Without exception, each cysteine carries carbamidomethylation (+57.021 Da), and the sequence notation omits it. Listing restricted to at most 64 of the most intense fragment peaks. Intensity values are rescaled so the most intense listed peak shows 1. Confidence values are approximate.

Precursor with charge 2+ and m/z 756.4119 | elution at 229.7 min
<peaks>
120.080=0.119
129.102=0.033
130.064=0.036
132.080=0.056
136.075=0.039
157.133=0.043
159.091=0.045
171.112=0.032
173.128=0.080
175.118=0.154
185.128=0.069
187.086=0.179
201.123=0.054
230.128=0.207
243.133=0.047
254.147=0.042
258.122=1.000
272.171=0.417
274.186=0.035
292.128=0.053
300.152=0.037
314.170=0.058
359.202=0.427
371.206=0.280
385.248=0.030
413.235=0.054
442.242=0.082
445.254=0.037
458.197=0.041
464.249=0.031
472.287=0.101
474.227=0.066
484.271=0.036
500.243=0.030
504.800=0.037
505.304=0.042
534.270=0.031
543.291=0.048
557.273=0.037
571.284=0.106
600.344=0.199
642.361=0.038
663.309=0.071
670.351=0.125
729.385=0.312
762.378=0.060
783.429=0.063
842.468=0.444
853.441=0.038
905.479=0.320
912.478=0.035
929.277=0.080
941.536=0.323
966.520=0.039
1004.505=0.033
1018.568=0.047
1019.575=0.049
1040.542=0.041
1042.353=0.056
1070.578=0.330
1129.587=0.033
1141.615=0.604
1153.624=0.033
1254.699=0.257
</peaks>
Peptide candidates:
- AWIAEVLEQLSPR: 0.99
Modifications: none
Formula: C69H110N18O20
Calculated mass: 1510.8144 Da
Matched intensity: 77%
Cleavages seen: 11 of 12
Observed mass: 1510.809 Da
Ions assigned: 157.13 [internal-IA-CO], 159.09 [imm(W)], 173.13 [internal-LS-CO], 175.12 [y1], 185.13 [internal-IA], 201.12 [internal-LS], 230.13 [a2], 243.13 [internal-LE], 258.12 [b2], 272.17 [y2], 300.15 [internal-AEV], 314.17 [internal-IAE], 359.20 [y3], 371.21 [b3], 413.24 [internal-IAEV], 442.24 [b4], 472.29 [y4], 484.27 [internal-LEQL], 543.29 [a5], 571.28 [b5], 600.34 [y5], 642.36 [a6], 670.35 [b6], 729.39 [y6], 783.43 [b7], 842.47 [y7], 912.48 [b8], 941.54 [y8], 1040.54 [b9], 1070.58 [y9], 1141.62 [y10], 1153.62 [b10], 1254.70 [y11]

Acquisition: Sample details: organism: Synechococcus; treatment: cyanophage infection. The enzyme used for digestion was trypsin. These are HCD spectra acquired on Q Exactive.